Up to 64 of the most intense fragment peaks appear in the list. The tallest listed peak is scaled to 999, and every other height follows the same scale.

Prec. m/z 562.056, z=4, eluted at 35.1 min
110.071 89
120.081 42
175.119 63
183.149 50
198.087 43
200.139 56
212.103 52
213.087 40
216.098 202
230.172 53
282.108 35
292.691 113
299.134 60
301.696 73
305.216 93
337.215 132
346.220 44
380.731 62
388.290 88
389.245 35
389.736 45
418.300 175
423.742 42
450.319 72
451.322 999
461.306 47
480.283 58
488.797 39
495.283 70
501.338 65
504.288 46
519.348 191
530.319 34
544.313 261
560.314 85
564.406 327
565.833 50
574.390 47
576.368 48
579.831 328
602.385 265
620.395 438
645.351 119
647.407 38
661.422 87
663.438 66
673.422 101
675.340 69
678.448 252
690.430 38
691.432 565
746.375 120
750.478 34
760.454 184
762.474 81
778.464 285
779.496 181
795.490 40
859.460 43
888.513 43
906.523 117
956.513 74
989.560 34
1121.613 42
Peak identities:
y1+ +R	175.119
y5+	560.314
y6+ +D	675.340
y7+ +A	746.375
y8+ +L	859.460
y9+ +P	956.513
b4++	423.742
b5++ +I	480.283
b6++ +Q	544.313
b7++ +A	579.831
b8++ +M	645.351
cleaved tag	305.216
First choice: [+304.2071]-RQEQIQAMPLADSQAVR
Assignment confidence: confident, 99%
Modified residues: a TMTpro tag on the N-terminus
Chemical formula: C88[13C]7H162N28[15N]2O30S
Calculated monoisotopic mass: 2244.1969 Da
Bond coverage: 10 of 16
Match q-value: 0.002
From protein: Plectin (PLEC, Q15149)
Protein's organism: Homo sapiens
Neutral mass: 2244.195 Da
Residues the ladder does not order: R1-Q4, S13-V16

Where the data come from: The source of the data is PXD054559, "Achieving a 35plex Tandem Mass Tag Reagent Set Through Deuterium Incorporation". Organism(s): Homo sapiens. Sample details: material: cells. The peptides come from proteins digested with trypsin. Frag. method: HCD.